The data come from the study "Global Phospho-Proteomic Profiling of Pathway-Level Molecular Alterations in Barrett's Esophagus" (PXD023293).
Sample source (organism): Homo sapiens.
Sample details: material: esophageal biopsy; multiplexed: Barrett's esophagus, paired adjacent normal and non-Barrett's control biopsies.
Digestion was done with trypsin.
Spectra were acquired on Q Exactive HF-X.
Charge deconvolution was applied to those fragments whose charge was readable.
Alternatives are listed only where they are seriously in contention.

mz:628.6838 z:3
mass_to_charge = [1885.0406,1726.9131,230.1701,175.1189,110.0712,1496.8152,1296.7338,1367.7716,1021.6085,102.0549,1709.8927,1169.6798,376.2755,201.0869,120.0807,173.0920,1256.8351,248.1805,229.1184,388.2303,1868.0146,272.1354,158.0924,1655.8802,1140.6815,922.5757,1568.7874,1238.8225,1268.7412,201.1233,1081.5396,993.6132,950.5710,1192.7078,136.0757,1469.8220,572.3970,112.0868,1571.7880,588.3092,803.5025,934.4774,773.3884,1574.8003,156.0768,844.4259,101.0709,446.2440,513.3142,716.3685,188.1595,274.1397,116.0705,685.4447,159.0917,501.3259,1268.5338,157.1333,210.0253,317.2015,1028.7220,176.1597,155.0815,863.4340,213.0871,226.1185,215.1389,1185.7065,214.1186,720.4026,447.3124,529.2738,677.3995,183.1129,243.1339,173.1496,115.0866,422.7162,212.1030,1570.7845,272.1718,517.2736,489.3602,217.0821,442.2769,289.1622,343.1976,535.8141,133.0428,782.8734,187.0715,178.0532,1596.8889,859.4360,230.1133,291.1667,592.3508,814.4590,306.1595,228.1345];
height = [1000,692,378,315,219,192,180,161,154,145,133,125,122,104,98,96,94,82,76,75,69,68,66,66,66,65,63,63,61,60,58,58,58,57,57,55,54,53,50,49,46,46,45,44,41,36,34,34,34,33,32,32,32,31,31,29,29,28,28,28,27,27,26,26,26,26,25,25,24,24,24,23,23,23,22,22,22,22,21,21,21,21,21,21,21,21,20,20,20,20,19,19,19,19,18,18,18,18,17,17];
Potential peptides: {"[TMT6plex]-SEK[TMT6plex]FAFQAEVNR": "99%"}
Theoretical neutral mass: 1883.0307 Da
Matched intensity: 35%
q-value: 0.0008
Species: Homo sapiens
Residues whose order the peaks leave open: none
Peak annotations: y1 at 175.1189, y2 at 289.1622, y3 at 388.2303, y4 at 517.2736, y5 at 588.3092, y6 at 716.3685, y7 at 863.4340, y8 at 934.4774, y9 at 1081.5396, b1 at 317.2015, b2 at 446.2440, b3 at 803.5025, b4 at 950.5710, b5 at 1021.6085, b7 at 1296.7338, b8 at 1367.7716, b9 at 1496.8152, y1-NH3 at 158.0924, y2-NH3 at 272.1354, a4 at 922.5757, a5 at 993.6132, a7 at 1268.7412, imm Q at 101.0709, imm E at 102.0549, imm R-NH3 at 112.0868, imm F at 120.0807, whole tag at 230.1701